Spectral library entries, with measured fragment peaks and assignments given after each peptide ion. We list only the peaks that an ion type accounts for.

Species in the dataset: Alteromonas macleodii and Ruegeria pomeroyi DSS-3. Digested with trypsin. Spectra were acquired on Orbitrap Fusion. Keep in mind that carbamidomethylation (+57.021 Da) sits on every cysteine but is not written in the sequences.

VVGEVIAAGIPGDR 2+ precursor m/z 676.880
171.149  59 = a2; 175.119  43 = y1; 185.165  6 = VI-CO internal; 187.071  17 = GE internal; 199.144  37 = b2;
213.159  8 = VI internal; 229.117  9 = EV internal; 256.165  21 = b3; 286.139  62 = VGE internal; 357.214  21 = a4;
385.208  56 = b4; 399.224  11 = GEVI internal; 427.193  33 = y4-NH3; 444.220  70 = y4; 557.303  9 = y5;
614.325  56 = y6; 667.351  8 = y7-H2O; 685.362  58 = y7; 756.399  100 = y8; 869.483  90 = y9;
968.552  38 = y10; 1154.616  58 = y12
Conf.: 99%

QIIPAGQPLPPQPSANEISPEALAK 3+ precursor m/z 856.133
169.097  9 = PA internal; 183.149  14 = IP-CO internal; 185.092  8 = PS internal; 186.087  6 = GQ internal; 211.144  7 = IP internal;
214.155  25 = a2; 218.150  20 = y2; 224.139  8 = b2-H2O; 226.118  27 = QP internal; 227.102  13 = PE internal;
242.149  30 = b2; 298.139  18 = PEA internal; 323.171  73 = PPQ internal; 331.233  11 = y3; 337.222  12 = b3-H2O;
339.202  15 = QPL internal; 354.177  71 = PAGQ internal; 355.234  17 = b3; 370.171  6 = PSAN internal; 385.172  8 = SPEA internal;
402.271  13 = y4; 451.230  9 = PAGQP internal; 452.287  12 = b4; 499.211  10 = PSANE internal; 564.314  41 = PAGQPL internal;
628.366  33 = y6; 663.847  18 = y13++; 690.392  9 = b7-H2O; 708.403  44 = b7; 715.397  36 = y7;
805.458  15 = b8; 816.423  10 = y16-NH3++; 824.930  100 = y16++; 828.482  23 = y8; 900.533  11 = b9-H2O;
918.541  33 = b9; 957.522  8 = y9; 1071.569  12 = y10; 1142.604  8 = y11; 1229.638  9 = y12;
1240.710  6 = b12; 1326.688  60 = y13; 1551.801  13 = y15; 1648.855  25 = y16
Conf.: 99%

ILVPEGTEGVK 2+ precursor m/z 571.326
169.133  1 = VP-CO internal; 187.071  1 = EG internal; 197.128  1 = VP internal; 199.108  5 = PE-CO internal; 199.180  68 = a2;
227.101  7 = PE internal; 227.175  100 = b2; 246.181  1 = y2; 270.108  1 = EGT-H2O internal; 284.124  5 = PEG internal;
288.118  1 = EGT internal; 303.202  8 = y3; 326.243  4 = b3; 345.139  1 = GTEG internal; 385.171  3 = PEGT internal;
399.703  2 = y8-H2O++; 408.708  39 = y8++; 414.234  2 = y4-H2O; 432.245  4 = y4; 458.242  3 = y9++;
514.214  6 = PEGTE internal; 533.294  2 = y5; 590.313  19 = y6; 701.346  2 = y7-H2O; 719.355  13 = y7;
798.398  5 = y8-H2O; 816.408  92 = y8; 897.469  1 = y9-H2O; 915.476  18 = y9; 1028.562  2 = y10
Conf.: 99%

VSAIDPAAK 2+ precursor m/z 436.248
157.133  6 = AI-CO internal; 159.076  70 = SA internal; 159.112  25 = a2; 169.097  20 = b2-H2O; 185.128  2 = AI internal;
187.107  15 = b2; 200.139  3 = y2-H2O; 201.123  11 = y2-NH3; 213.087  2 = DP internal; 218.150  15 = y2;
229.118  12 = ID internal; 240.134  22 = b3-H2O; 258.144  5 = b3; 284.124  7 = DPA internal; 289.187  6 = y3;
300.154  3 = AID internal; 355.160  5 = DPAA internal; 368.228  4 = y4-H2O; 386.239  100 = y4; 387.188  4 = SAID internal;
468.245  4 = b5-H2O; 483.256  2 = y5-H2O; 484.241  1 = y5-NH3; 501.266  16 = y5; 614.350  12 = y6;
667.375  2 = y7-H2O; 685.386  50 = y7; 754.409  3 = y8-H2O; 772.418  36 = y8
Conf.: 99%

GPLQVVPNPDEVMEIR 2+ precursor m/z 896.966
155.081  12 = b2; 175.119  11 = y1; 183.149  6 = PL-CO internal; 211.144  3 = PL internal; 212.103  3 = PN internal;
228.134  5 = QV internal; 229.117  4 = EV internal; 240.171  4 = a3; 268.165  8 = b3; 288.203  8 = y2;
327.203  3 = QVV internal; 339.202  11 = PLQ internal; 396.224  12 = b4; 478.265  6 = b5-NH3; 495.292  12 = b5;
566.365  4 = a6; 577.336  4 = b6-NH3; 594.362  7 = b6; 776.398  8 = y6; 988.475  10 = y8;
1102.518  3 = y9; 1199.571  100 = y10; 1298.638  28 = y11; 1397.708  13 = y12
Conf.: 99%